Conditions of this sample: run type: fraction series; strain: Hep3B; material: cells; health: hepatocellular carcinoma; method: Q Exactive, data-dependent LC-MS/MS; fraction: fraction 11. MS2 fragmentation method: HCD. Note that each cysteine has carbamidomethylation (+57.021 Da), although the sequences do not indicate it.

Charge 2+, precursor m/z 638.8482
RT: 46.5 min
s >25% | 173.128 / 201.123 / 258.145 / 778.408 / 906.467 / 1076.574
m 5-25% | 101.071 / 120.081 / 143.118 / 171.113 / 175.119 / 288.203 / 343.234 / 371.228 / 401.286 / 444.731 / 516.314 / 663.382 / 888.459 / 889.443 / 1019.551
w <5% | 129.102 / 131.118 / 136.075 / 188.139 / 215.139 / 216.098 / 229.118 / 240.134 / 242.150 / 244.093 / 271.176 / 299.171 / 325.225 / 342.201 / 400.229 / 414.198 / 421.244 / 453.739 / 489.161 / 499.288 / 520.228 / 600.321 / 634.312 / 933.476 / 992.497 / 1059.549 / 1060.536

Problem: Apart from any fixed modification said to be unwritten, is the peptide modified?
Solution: No.

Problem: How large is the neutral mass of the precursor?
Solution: Subtract 1.00728 from the m/z and multiply the result by 2: 1275.682 Da.

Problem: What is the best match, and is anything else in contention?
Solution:
#1 SLGLQDFDLLR (secure, 99%)

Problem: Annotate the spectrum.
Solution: 173.128 -> a(2)+ | 1076.574 -> y(9)+ | 258.145 -> b(3)+ | 906.467 -> y(7)+ | 778.408 -> y(6)+ | 201.123 -> b(2)+ | 663.382 -> y(5)+ | 889.443 -> y(7)-NH3+ | 143.118 -> internal-LG-CO | 401.286 -> y(3)+ | 175.119 -> y(1)+ | 171.113 -> internal-LG | 516.314 -> y(4)+ | 444.731 -> y(7)-H2O++ | 1019.551 -> y(8)+ | 343.234 -> a(4)+ | 101.071 -> immonium Q | 888.459 -> y(7)-H2O+ | 288.203 -> y(2)+ | 120.081 -> immonium F | 371.228 -> b(4)+ | 244.093 -> internal-QD | 1059.549 -> y(9)-NH3+ | 229.118 -> internal-DL | 242.150 -> internal-LQ | 240.134 -> b(3)-H2O+ | 453.739 -> y(7)++ | 299.171 -> internal-GLQ | 271.176 -> y(2)-NH3+ | 499.288 -> b(5)+ | 216.098 -> internal-QD-CO | 414.198 -> internal-GLQD | 342.201 -> internal-DLL

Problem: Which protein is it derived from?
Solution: Protein kinase C iota type (PRKCI, P41743), residues 248 to 258.

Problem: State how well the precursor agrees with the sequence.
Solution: Computed m/z 638.8484, giving -0.4 ppm error.

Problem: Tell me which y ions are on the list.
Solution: y1, y2, y3, y4, y5, y6, y7, y8 and y9.

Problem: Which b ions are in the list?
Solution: b2, b3, b4 and b5.